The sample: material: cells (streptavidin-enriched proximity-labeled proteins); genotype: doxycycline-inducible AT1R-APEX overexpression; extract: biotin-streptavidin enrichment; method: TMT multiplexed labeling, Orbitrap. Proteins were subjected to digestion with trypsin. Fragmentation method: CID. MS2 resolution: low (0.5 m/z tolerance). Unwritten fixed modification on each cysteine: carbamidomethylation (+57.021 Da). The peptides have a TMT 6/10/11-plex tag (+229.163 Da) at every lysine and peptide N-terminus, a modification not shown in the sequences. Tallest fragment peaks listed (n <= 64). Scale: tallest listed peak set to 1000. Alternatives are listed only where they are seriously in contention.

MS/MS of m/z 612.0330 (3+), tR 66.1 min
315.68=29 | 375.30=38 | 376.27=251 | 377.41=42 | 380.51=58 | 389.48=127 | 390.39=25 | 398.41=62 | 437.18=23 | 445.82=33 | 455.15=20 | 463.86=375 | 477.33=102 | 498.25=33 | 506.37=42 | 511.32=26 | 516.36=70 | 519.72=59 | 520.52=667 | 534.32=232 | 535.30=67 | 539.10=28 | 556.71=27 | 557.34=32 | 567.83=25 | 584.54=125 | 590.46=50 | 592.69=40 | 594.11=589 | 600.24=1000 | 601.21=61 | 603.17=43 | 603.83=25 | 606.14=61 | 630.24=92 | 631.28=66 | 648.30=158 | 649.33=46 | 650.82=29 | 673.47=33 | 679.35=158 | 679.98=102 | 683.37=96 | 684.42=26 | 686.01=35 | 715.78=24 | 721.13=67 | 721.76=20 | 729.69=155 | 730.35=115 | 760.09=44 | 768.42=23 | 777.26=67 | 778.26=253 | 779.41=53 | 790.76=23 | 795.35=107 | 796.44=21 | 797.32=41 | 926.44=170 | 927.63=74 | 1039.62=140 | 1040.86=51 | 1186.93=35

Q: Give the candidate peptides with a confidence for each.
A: QLIVNEIFNGTK
Certainty: 0.99
Not ruled out: n/a

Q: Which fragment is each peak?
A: 376.27: y(1), 477.33: y(2), 534.32: y(3), 648.30: y(4), 795.35: y(5), 584.54: b(3), 683.37: b(4), 926.44: b(6), 463.86: b(6)(2+), 1039.62: b(7), 520.52: b(7)(2+), 594.11: b(8)(2+), 650.82: b(9)(2+), 679.35: b(10)(2+), 516.36: y(3)-H2O, 630.24: y(4)-H2O, 377.41: y(1) 13C, 535.30: y(3) 13C, 649.33: y(4) 13C, 684.42: b(4) 13C, 796.44: y(5) 13C, 927.63: b(6) 13C

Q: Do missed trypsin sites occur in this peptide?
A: Missed sites: 0.